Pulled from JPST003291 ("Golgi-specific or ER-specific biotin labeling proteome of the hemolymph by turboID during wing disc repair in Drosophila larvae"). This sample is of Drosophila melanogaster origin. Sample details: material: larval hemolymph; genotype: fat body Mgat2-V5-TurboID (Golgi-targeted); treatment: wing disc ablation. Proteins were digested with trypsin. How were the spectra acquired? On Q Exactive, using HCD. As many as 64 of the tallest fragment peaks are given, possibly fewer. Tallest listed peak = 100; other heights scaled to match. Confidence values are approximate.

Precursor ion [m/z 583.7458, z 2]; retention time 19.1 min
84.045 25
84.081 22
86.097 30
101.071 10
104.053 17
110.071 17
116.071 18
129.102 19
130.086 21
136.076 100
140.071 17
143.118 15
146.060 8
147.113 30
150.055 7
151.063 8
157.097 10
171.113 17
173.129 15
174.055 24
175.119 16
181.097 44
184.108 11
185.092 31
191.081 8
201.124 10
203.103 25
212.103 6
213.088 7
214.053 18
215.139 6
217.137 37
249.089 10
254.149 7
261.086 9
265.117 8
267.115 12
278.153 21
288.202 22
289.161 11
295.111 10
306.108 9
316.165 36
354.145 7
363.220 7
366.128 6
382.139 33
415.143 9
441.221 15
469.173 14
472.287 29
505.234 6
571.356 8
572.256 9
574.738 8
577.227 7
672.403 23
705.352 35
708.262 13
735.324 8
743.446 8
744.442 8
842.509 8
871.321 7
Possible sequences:
1) QTSDYMYMK	0.99
Mods: none; Explained intensity: 34%; Bond coverage: 5 of 8; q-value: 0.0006; Protein match: Larval serum protein 1 alpha chain (Lsp1alpha, P11995); Location: 239-247; Termini: one end was not made by the enzyme
Matched peaks: imm. Q-NH3 = 84.045 | imm. K-NH3 = 84.081 | a1 = 101.071 | imm. M = 104.053 | y1-H2O = 129.102 | y1-NH3 = 130.086 | imm. Y = 136.076 | y1 = 147.113 | b2-H2O = 212.103 | b2-NH3 = 213.088 | y2 = 278.153 | int. SDY = 366.128 | b4-NH3 = 415.143 | y3 = 441.221 | y4 = 572.256 | precursor-H2O(2+) = 574.738 | b5-H2O = 577.227 | b6-H2O = 708.262 | y5 = 735.324 | b7-H2O = 871.321